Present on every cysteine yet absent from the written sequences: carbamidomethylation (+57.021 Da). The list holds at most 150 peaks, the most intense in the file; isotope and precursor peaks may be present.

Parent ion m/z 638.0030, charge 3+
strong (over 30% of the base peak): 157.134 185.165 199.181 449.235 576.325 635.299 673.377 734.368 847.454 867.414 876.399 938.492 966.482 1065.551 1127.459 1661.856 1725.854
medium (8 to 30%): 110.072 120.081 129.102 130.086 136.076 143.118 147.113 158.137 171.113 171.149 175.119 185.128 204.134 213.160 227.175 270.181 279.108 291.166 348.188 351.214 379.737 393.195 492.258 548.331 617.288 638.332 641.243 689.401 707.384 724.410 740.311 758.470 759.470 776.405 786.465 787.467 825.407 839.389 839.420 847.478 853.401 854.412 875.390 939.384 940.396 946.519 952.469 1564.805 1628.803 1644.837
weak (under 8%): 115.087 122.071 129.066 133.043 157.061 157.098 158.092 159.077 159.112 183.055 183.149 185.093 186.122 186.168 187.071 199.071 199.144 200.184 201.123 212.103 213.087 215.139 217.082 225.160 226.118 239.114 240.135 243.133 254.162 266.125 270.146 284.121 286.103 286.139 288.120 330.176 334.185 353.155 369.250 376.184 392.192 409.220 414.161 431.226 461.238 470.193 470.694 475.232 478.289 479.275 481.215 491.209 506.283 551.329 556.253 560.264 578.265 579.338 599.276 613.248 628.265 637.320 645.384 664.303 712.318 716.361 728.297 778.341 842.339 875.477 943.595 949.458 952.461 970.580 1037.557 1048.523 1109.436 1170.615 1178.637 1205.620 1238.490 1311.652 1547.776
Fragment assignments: y1 +K 147.113, y2 +G 204.134, y3 +S 291.166, y4 +G 348.188, y5 +T 449.235, y7 +GE 635.299, y8 +V 734.368, y9 +L 847.454, y10 +V 946.519, y12 +CV 1205.620, b2 +LL 227.175, b6 707.384, b7 +C 867.414, b8 +V 966.482, b9 +V 1065.551, b10 +L 1178.637, b14 1564.805, y1-H2O 129.102, y1-NH3 130.086, y2-H2O 186.122, y4-H2O 330.176, y5-H2O 431.226, y6-H2O 560.264, y7-H2O 617.288, y8-H2O 716.361, b8-NH3 949.458, b8-NH3²⁺ 475.232, b9-NH3 1048.523, b14-NH3 1547.776, a2 199.181, a7 839.420, a8 938.492, a9 1037.557, internal-LVG 270.181, internal-VGE 286.139, internal-GET 288.120, internal-NTH 353.155, internal-VLVG 369.250, internal-NTHQ 481.215, H immonium 110.072, C(cam) immonium 133.043, a2 M+1 200.184
Putative peptide: LLNTHQCVVLVGETGSGK
How sure: secure
Precursor error: -0.6 ppm | Cleavages seen: 12 of 17

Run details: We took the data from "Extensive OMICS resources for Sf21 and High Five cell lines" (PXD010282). Organisms in this study: Spodoptera frugiperda and Trichoplusia ni. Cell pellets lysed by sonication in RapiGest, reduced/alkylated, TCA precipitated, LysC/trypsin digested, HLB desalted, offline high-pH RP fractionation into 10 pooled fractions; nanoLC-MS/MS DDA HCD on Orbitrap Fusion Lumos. Recorded for this sample: strain: Sf21; material: cells; extract: tryptic peptides, high pH reversed-phase prefractionated; method: MaxQuant Andromeda peak list, HCD FTMS. Digestion was done with trypsin. Charge deconvolution was applied to those fragments whose charge was readable.